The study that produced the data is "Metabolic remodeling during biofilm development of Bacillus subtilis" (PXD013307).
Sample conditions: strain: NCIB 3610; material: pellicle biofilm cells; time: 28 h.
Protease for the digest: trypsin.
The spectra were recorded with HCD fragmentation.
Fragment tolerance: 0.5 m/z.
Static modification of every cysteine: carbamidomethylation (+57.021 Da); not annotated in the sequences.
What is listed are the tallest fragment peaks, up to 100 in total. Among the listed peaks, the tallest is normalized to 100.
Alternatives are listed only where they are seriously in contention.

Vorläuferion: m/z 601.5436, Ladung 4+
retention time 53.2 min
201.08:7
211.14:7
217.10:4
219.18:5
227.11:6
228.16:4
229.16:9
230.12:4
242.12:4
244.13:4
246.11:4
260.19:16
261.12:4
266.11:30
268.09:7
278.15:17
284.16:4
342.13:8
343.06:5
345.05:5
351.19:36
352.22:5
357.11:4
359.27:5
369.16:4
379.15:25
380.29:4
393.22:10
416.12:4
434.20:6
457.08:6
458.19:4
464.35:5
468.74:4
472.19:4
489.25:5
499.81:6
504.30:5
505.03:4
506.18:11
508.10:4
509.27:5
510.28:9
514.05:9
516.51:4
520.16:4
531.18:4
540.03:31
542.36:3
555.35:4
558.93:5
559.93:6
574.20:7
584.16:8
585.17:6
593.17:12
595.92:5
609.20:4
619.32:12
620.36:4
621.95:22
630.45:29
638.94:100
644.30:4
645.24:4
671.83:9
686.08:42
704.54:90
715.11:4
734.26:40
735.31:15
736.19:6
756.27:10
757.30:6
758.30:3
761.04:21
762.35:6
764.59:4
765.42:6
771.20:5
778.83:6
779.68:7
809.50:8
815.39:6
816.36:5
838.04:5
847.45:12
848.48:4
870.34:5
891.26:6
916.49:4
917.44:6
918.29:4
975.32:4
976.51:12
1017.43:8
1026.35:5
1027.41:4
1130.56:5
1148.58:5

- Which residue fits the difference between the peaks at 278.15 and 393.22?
  Peak-to-peak difference 115.07; matches aspartate (D), residue mass 115.03.

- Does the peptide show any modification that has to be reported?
  None to report.

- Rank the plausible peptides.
  AFYHDHVGVTDQWIDLIDMK
P(correct): 99%

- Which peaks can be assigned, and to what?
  [(278.15, "y2"), (393.22, "y3"), (506.18, "y4"), (619.32, "y5"), (734.26, "y6"), (847.45, "y7"), (638.94, "y10(2+)"), (219.18, "b2"), (870.34, "b7"), (621.95, "b11(2+)"), (686.08, "b12(2+)"), (778.83, "b13(2+)"), (489.25, "y4-NH3"), (201.08, "b2-H2O"), (260.19, "b4(2+) or y2-H2O"), (620.36, "y5+i"), (735.31, "y6+i"), (848.48, "y7+i")]

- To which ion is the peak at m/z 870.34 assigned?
  The signal at m/z 870.34 corresponds to b7, namely the first 7 residues (AFYHDHV), charge 1+.

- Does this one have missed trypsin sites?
  No.